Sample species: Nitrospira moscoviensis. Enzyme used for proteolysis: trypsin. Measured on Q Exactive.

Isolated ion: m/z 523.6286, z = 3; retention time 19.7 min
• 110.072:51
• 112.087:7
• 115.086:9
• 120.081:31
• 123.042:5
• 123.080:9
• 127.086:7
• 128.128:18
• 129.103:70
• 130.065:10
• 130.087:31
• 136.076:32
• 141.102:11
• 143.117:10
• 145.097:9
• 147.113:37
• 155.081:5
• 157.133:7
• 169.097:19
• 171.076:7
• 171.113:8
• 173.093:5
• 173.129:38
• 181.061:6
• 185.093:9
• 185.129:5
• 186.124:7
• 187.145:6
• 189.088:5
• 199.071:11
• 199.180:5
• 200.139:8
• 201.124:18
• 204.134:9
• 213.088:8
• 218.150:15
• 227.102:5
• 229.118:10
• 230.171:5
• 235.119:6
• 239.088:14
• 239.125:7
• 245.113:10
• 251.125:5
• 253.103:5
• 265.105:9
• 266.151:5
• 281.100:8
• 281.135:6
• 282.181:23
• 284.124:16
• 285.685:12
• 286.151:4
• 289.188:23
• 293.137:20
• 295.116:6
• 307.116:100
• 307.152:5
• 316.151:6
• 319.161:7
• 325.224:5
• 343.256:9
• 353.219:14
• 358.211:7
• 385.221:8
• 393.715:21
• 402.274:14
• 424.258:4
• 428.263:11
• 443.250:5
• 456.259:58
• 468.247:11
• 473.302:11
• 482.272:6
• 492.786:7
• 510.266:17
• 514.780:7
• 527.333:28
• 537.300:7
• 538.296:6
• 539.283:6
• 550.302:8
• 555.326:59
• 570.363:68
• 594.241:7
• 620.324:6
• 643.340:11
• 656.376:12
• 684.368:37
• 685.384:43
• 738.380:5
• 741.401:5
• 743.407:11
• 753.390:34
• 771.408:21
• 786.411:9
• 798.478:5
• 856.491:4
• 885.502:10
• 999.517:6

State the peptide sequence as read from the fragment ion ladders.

Precursor m/z 523.6286 at 3+ works out to 1567.864 Da neutral mass.

y ions in order from the C-terminus, measured from water plus a proton (19.018):
y1 147.113: +128.095 = K
y2 218.150: +71.037 = A
y3 289.188: +71.038 = A
y4 402.274: +113.086 = L/I
y5 473.302: +71.028 = A
y6 570.363: +97.061 = P
y7 685.384: +115.021 = D
y8 798.478: +113.094 = L/I
y9 885.502: +87.024 = S
Whole peptide (MH+) minus the last y ion: 683.37 = an unread stretch

b series from the N-terminal end, starting value H+ (1.007):
b2 286.151: +285.144 = a gap, perhaps E + R, or V + W
b3 385.221: +99.070 = V
b4 456.259: +71.038 = A
b5 555.326: +99.067 = V
b6 684.368: +129.042 = E
b7 771.408: +87.040 = S
b9 999.517: +228.109 = a gap, perhaps D + L/I, or E + V, or M + P

What the steps support is [285.144]VAVESLDPALAAK; they leave the rest open. L = Leu or Ile.

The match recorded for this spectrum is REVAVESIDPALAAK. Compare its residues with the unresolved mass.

RE accounts for the 285.144 gap (calc. 285.144).
Whole peptide: calculated 1567.857 Da, measured 1567.864.

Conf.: 0.99
Fragment ions: 112.09 is R-NH3 immonium | 129.10 is y1-H2O+ | 130.09 is y1-NH3+ | 145.10 is y3++ | 147.11 is y1+ | 200.14 is y2-H2O+ | 201.12 is y2-NH3+ | 218.15 is y2+ | 282.18 is int PAL | 284.12 is int DPA | 285.69 is y6++ | 286.15 is b2+ | 289.19 is y3+ | 316.15 is int VES | 353.22 is int PALA | 385.22 is b3+ | 402.27 is y4+ | 424.26 is int PALAA | 428.26 is a4+ | 443.25 is y9++ | 456.26 is b4+ | 473.30 is y5+ | 527.33 is a5+ | 538.30 is b5-NH3+ | 555.33 is b5+ | 570.36 is y6+ | 656.38 is a6+ | 684.37 is b6+ | 685.38 is y7+ | 743.41 is a7+ | 753.39 is b7-H2O+ | 771.41 is b7+ | 798.48 is y8+ | 885.50 is y9+ | 999.52 is b9+